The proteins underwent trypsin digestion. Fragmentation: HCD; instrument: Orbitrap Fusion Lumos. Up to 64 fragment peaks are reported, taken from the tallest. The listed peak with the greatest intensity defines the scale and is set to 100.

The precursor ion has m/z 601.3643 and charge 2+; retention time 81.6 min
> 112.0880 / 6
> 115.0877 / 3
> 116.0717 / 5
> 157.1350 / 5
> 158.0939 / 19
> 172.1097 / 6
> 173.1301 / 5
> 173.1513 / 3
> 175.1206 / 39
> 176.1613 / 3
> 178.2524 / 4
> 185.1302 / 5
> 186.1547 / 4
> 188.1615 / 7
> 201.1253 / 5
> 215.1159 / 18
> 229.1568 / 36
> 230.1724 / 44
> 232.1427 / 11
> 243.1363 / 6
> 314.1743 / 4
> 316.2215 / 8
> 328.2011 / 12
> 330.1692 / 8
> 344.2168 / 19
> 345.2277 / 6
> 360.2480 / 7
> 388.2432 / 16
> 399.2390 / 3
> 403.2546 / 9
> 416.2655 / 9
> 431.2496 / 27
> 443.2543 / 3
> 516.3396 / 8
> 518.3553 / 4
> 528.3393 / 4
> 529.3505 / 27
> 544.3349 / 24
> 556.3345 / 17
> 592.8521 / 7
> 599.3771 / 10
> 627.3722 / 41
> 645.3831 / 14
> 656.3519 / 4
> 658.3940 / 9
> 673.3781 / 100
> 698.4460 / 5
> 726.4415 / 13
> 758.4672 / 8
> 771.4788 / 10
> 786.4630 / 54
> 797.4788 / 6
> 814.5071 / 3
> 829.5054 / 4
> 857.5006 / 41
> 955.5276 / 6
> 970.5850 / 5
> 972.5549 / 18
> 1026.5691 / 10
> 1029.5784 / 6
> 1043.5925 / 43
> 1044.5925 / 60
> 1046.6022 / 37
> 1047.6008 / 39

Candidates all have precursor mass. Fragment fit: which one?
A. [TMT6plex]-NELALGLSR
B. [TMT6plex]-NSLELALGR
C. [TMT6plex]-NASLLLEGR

[TMT6plex]-NSLELALGR, listed as B.

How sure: confident
What each peak is:
- 112.0880: immonium R-NH3
- 157.1350: int. LA-CO
- 158.0939: y1-NH3+
- 173.1301: int. SL-CO
- 175.1206: y1+
- 185.1302: int. LA
- 201.1253: int. SL
- 215.1159: y2-NH3+
- 230.1724: intact tag
- 232.1427: y2+
- 243.1363: int. LE
- 314.1743: int. ELA
- 316.2215: a1+
- 328.2011: y3-NH3+
- 330.1692: int. SLE
- 344.2168: b1+
- 345.2277: y3+
- 399.2390: y4-NH3+
- 403.2546: a2+
- 416.2655: y4+
- 431.2496: b2+
- 443.2543: int. SLEL
- 516.3396: a3+
- 529.3505: y5+
- 544.3349: b3+
- 592.8521: prec-NH3++
- 645.3831: a4+
- 656.3519: b4-NH3+
- 658.3940: y6+
- 673.3781: b4+
- 758.4672: a5+
- 771.4788: y7+
- 786.4630: b5+
- 829.5054: a6+
- 857.5006: b6+
- 970.5850: b7+